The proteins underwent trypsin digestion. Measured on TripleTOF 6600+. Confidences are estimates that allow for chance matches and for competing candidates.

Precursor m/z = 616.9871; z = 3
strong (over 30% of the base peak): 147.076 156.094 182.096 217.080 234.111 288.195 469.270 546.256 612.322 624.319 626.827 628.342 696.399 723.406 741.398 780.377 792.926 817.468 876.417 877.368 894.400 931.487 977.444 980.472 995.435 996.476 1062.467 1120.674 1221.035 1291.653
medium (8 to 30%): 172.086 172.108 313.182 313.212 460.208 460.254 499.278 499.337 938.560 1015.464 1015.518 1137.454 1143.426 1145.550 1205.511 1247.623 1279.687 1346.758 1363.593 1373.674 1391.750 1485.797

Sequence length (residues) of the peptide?
16 residues in total.

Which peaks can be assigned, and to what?
147.076 (y1), 234.111 (y2), 780.377 (y6), 894.400 (y7), 995.435 (y8), 313.182 (b3), 499.278 (b5), 628.342 (b6), 217.080 (y2-NH3), 877.368 (y7-NH3), 977.444 (y8-H2O), 546.256 (y9-NH3^2), 182.096 (b2-H2O), 723.406 (b7-H2O), 172.108 (a2)

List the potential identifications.
QAIVSEILTNFRENSQ [secure]

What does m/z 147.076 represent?
You are looking at y1 at m/z 147.076, which corresponds to the last residue (Q), charge 1+.

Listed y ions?
y1, y2, y6, y7 and y8.

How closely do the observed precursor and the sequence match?
The mass error is +0.9 ppm, as the calculated m/z is 616.9865.